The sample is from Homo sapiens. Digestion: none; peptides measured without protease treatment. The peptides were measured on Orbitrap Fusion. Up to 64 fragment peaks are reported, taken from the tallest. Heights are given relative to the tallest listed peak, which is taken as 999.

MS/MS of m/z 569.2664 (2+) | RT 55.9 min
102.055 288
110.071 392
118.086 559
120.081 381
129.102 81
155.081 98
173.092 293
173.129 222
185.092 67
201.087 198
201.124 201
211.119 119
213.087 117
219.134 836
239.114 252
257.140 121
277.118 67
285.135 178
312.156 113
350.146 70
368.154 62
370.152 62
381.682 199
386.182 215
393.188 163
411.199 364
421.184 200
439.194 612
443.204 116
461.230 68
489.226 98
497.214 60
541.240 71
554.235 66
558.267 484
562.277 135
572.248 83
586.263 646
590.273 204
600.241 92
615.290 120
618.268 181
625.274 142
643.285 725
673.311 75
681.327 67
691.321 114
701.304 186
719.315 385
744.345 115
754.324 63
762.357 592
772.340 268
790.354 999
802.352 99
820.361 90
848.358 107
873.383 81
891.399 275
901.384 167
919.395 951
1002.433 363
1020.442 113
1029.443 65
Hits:
#1 AETHFGFETV (99%)
Formula: C52H72N12O17
Calculated mass: 1136.5138 Da
Share of listed intensity explained: 77%
Backbone bonds with an ion: 7 of 9
Species: Homo sapiens
Neutral mass: 1136.518 Da
Residues whose order the peaks leave open: A1-E2, T3-H4
Fragment annotation: y(1) (118.09), y(2) (219.13), b(2) (201.09), b(4) (439.19), b(5) (586.26), b(6) (643.29), b(7) (790.35), b(8) (919.40), b(9) (1020.44), y(2)-18 (201.12), y(6)-18 (681.33), b(4)-18 (421.18), b(6)-18 (625.27), b(7)-18 (772.34), b(8)-18 (901.38), b(9)-18 (1002.43), a(2) (173.09), a(4) (411.20), a(5) (558.27), a(6) (615.29), a(7) (762.36), a(8) (891.40), int TH-28 (211.12), int TH (239.11), int HF-28 (257.14), int FE (277.12), int HF (285.14), int ETH-18 (350.15), int ETH (368.15), int THF (386.18), int THFG (443.20), int HFGF (489.23), immonium E (102.06), immonium H (110.07), immonium F (120.08)